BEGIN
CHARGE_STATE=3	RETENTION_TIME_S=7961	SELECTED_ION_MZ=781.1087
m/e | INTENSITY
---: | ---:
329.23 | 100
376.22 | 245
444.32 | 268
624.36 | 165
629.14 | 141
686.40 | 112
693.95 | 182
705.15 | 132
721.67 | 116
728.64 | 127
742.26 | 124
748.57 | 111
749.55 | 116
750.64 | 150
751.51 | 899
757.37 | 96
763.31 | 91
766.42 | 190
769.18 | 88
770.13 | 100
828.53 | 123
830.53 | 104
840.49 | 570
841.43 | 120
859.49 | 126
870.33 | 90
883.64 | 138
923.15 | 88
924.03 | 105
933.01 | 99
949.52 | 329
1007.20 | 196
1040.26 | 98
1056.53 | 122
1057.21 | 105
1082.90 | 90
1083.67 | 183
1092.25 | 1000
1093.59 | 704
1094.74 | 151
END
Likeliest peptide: (+229.16)-VDLETLK(+229.16)EDSEFTK(+229.16) - 0.99
Modified residues: a TMT 6/10/11-plex tag on the N-terminus, a TMT 6/10/11-plex tag on K7 and a TMT 6/10/11-plex tag on K14; Formula: C96[13C]12H176N19[15N]3O34; Calculated mass: 2340.3033 Da; Matched intensity: 46%; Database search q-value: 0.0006; Protein match: Remodeling and spacing factor 1 (RSF1, Q96T23); Residues: 664-677; Measured neutral mass: 2340.304 Da; Order taken from the database: L3-E4, T5-L6, K7-E8, S10-E11
Labelled peaks:
376.22  y1
624.36  y3
840.49  y5
721.67  y8^2
828.53  y10^2
949.52  y12^2
1007.20  y13^2
329.23  b1
444.32  b2
686.40  b4
693.95  b8^2
751.51  b9^2
859.49  b11^2
933.01  b12^2
924.03  b12-H2O^2
841.43  y5 iso1

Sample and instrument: The biological source of the sample is Homo sapiens. The peptides come from proteins digested with trypsin. Spectra were recorded on Orbitrap Fusion using CID fragmentation. Fragment tolerance: 0.5 m/z.